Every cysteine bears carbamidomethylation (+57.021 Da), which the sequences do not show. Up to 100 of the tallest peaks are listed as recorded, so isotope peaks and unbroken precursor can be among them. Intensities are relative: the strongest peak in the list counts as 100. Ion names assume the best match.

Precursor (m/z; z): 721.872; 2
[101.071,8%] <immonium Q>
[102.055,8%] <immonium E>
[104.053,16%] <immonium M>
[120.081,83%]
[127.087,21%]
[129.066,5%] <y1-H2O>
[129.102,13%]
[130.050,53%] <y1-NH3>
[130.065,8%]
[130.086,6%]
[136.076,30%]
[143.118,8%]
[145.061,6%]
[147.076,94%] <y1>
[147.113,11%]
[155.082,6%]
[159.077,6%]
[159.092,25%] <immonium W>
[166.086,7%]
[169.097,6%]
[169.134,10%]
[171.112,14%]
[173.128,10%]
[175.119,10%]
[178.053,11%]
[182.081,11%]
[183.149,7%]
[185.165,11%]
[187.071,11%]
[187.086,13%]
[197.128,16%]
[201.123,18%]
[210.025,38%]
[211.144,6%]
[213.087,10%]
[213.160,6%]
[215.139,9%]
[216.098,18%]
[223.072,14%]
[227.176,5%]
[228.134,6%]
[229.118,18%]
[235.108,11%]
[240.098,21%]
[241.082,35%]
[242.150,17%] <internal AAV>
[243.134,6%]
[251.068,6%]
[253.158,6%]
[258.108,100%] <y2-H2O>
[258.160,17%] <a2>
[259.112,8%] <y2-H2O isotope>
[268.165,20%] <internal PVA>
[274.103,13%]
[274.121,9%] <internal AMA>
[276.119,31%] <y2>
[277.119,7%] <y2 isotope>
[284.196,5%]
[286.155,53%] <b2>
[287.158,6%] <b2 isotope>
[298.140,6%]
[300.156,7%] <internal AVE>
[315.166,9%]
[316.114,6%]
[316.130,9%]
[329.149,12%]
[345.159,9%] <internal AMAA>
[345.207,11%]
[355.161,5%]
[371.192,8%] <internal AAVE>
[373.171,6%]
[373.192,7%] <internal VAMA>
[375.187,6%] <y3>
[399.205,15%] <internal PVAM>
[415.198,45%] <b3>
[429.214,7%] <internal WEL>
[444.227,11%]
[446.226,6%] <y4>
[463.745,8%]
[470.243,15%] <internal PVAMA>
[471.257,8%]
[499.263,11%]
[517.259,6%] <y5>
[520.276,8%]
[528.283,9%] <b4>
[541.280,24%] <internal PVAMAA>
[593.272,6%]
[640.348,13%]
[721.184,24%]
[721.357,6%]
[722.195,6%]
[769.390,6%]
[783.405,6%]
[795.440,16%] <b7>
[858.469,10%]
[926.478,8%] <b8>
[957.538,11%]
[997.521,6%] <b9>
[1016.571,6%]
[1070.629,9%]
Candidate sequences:
  VWELPVAMAAVEQ, 99%
Elemental formula: C66H103N15O19S; Monoisotopic mass: 1441.7275 Da; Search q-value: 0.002; Protein: Perilipin (PLOB_00000791, A0ABN8N6X8); Residues: 20-32; Species: Porites lobata; Neutral mass: 1441.729 Da; Cleavage: one end was not made by the enzyme

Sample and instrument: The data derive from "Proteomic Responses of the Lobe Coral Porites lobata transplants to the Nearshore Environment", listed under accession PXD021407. The sample derives from Porites lobata. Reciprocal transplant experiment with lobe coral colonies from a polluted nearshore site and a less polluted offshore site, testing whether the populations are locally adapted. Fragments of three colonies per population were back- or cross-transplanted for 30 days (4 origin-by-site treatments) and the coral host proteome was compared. Conditions of this sample: material: coral fragment; extract: host S9 post-mitochondrial protein fraction, tryptic digest. The protein sample was treated with trypsin for digestion. Data were collected with HCD fragmentation on Q Exactive.